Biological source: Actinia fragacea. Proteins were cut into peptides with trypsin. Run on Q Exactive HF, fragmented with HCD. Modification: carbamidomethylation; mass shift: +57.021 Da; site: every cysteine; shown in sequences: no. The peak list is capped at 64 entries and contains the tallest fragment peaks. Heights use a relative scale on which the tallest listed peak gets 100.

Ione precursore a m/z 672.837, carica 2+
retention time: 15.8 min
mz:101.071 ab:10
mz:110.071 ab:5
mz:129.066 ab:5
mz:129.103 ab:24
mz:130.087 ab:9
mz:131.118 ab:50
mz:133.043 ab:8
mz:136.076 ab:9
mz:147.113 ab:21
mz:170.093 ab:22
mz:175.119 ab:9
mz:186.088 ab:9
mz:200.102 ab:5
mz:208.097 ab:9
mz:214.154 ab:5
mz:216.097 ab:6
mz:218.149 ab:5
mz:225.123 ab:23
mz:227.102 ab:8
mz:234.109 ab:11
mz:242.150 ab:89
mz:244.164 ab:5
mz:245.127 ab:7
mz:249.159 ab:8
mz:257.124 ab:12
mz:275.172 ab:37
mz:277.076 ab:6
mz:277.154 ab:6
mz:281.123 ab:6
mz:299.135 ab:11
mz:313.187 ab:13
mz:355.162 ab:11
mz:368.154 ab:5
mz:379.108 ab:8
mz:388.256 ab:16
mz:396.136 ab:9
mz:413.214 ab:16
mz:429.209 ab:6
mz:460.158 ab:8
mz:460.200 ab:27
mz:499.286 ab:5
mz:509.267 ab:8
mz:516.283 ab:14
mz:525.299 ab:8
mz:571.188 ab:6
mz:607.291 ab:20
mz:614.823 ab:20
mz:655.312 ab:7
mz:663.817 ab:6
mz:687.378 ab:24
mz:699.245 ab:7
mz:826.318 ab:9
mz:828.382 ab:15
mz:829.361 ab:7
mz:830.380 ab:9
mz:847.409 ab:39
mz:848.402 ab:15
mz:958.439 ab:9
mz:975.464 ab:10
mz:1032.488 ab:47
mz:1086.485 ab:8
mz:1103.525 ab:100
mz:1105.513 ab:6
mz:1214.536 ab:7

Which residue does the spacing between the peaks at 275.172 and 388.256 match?
With a residue mass of 113.084, leucine or isoleucine (L/I) matches the gap of 113.084.

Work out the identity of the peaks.
147.113 is y1 +K, 218.149 is y2 +A, 275.172 is y3 +G, 388.256 is y4 +I, 687.378 is y7 +GNQ, 847.409 is y8 +C, 975.464 is y9 +Q, 1032.488 is y10 +G, 1103.525 is y11 +A, 242.150 is b2 +LQ, 313.187 is b3 +A, 829.361 is b8, 129.103 is y1-H2O, 130.087 is y1-NH3, 499.286 is y5-NH3, 830.380 is y8-NH3, 958.439 is y9-NH3, 225.123 is b2-NH3, 214.154 is a2, 129.066 is internal-AG, 186.088 is internal-GQ, 200.102 is internal-QA, 257.124 is internal-QAG, 413.214 is internal-GNQI, 460.158 is internal-QCGN, 101.071 is imm(Q), 133.043 is imm(C(cam))

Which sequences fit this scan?
LQAGQCGNQIGAK
Confidence: high, 99%
Competing matches: none found

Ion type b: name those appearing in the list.
b2, b3 and b8.

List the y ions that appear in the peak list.
y1, y2, y3, y4, y7, y8, y9, y10 and y11.